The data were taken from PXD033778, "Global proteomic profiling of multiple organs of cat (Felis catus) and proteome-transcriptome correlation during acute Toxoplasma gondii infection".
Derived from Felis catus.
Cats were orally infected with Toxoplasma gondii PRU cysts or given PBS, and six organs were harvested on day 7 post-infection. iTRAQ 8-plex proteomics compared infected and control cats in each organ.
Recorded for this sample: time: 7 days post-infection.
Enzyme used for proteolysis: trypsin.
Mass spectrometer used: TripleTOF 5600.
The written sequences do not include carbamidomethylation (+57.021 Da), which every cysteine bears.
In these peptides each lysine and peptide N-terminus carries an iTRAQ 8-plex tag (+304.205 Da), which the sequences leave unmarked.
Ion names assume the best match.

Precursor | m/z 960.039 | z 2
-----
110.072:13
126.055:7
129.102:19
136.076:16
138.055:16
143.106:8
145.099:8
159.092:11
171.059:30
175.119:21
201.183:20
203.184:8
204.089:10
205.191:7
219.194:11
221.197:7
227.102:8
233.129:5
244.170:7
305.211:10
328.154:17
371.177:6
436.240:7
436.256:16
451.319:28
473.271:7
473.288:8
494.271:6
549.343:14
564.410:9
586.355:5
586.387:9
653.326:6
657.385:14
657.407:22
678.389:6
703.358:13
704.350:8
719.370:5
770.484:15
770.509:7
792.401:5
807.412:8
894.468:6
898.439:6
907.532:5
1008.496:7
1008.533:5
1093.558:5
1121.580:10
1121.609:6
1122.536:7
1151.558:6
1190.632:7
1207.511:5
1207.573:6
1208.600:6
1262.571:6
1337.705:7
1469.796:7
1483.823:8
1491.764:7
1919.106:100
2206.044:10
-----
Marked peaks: 451.319: y1+ +K | 564.410: y2+ +L | 1483.823: y10+ | 436.256: b1+ +M | 549.343: b2+ +L | 678.389: b3+ +E | 807.412: b4+ +E | 894.468: b5+ +S | 1008.496: b6+ +N | 1121.580: b7+ +L | 1208.600: b8+ +S | 305.211: whole tag
Leading candidate: MLEESNLSFLK (almost certain, 99%)
Share of listed intensity explained: 18%; Cleavages seen: 10 of 10; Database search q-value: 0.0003; Precursor neutral mass: 1918.063 Da; Order not shown by the fragments: none